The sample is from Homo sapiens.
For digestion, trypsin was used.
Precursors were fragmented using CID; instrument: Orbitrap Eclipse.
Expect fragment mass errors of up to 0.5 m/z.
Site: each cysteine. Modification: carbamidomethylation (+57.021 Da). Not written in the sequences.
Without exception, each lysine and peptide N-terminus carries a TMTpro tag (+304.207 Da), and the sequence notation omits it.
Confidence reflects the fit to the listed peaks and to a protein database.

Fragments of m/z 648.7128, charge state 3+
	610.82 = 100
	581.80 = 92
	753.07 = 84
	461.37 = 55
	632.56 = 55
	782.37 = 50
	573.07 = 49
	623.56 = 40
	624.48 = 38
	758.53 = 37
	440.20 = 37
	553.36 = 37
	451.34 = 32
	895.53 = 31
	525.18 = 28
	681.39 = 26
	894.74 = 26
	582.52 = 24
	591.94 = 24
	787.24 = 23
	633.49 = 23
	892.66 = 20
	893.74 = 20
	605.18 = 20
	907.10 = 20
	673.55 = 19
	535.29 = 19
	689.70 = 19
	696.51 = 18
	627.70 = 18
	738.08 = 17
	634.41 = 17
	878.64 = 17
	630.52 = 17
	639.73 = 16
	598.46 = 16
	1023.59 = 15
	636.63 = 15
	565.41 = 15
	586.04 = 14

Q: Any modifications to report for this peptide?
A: No modifications to list.

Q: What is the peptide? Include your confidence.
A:
* VLQLYQITQINHGL	99%

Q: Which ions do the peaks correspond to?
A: {"440.20": "y4", "553.36": "y5 +I", "681.39": "y6 +Q", "782.37": "y7 +T", "895.53": "y8 +I", "1023.59": "y9 +Q", "758.53": "b4", "581.80": "b7++ +YQI", "632.56": "b8++ +T", "696.51": "b9++ +Q", "753.07": "b10++ +I", "878.64": "b12++ +NH", "907.10": "b13++ +G", "535.29": "y5-H2O", "573.07": "b7-H2O++", "623.56": "b8-H2O++"}